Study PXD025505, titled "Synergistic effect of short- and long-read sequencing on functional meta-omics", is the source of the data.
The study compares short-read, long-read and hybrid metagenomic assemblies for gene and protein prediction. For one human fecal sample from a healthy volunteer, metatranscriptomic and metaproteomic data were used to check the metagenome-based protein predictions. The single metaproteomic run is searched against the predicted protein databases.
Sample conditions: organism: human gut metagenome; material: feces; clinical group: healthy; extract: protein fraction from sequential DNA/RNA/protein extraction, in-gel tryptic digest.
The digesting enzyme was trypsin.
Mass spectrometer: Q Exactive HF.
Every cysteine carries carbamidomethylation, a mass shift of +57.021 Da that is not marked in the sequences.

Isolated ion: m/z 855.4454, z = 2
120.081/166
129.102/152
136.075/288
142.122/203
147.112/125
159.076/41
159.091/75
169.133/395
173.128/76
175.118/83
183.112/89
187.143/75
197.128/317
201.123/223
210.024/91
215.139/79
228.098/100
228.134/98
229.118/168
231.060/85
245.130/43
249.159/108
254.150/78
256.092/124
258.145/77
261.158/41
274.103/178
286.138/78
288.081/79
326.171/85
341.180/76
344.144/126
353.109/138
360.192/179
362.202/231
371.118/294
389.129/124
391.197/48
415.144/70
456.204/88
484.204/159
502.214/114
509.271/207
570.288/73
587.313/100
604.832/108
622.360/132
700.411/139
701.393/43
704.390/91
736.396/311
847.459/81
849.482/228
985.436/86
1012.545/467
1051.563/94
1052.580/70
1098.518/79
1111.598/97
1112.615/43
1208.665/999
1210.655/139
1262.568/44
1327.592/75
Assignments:
ion	m/z
y_1	147.112
y_3	362.202
y_4	509.271
y_5	622.360
y_6	736.396
y_7	849.482
y_8	1012.545
y_10	1208.665
y_10^2	604.832
b_2	229.118
b_3	344.144
b_5	502.214
y_1-H2O	129.102
y_2-NH3	258.145
b_5-H2O	484.204
a_2	201.123
int GT	159.076
int PV-CO	169.133
int PV	197.128
int IN	228.134
int DD	231.060
int DGT-H2O	256.092
int LF	261.158
int DGT	274.103
int DDG	288.081
int PVY	360.192
int DDGT	389.129
int YIN	391.197
int PVYIN	587.313
imm(F)	120.081
imm(Y)	136.075
Candidates, best first:
1. LDDGTPVYINLFSQK - high
Modified residues: none
Formula: C78H120N18O25
Bonds covered: 10 of 14
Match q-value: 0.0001
Observed mass: 1708.876 Da